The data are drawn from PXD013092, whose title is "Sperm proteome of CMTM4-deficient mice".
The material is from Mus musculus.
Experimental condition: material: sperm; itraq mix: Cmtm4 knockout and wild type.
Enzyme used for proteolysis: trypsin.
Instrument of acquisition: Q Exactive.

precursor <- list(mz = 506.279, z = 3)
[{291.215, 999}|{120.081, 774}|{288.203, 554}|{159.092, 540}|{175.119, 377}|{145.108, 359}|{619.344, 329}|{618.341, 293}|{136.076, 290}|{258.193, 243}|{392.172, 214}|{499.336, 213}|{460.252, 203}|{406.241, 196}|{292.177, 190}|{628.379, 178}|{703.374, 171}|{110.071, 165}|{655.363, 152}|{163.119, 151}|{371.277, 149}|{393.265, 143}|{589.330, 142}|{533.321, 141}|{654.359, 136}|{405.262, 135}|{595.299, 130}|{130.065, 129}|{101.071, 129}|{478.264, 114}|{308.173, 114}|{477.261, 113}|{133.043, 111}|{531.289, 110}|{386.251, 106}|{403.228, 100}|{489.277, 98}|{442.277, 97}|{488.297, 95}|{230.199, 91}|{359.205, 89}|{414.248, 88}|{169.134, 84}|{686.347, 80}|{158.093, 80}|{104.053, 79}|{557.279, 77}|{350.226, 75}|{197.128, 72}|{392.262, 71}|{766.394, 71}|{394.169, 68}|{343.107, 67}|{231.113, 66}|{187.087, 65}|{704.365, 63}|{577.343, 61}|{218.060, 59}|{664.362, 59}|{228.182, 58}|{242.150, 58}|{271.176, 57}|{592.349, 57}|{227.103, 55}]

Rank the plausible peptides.
[iTRAQ4plex]-LIQEWNSVDLR
Conf.: firm
Other contenders: nothing close

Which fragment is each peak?
101.071 (immonium Q), 145.108 (cleaved tag), 158.093 (y1-NH3), 159.092 (immonium W), 175.119 (y1), 230.199 (a1), 258.193 (b1), 271.176 (y2-NH3), 288.203 (y2), 371.277 (b2), 403.228 (y3), 499.336 (b3), 589.330 (y5), 628.379 (b4), 686.347 (y6-NH3), 703.374 (y6)

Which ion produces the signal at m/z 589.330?
The ion observed at m/z 589.330 is y5. It represents the last 5 residues (SVDLR), charge 1+.

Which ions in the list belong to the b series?
b1, b2, b3 and b4.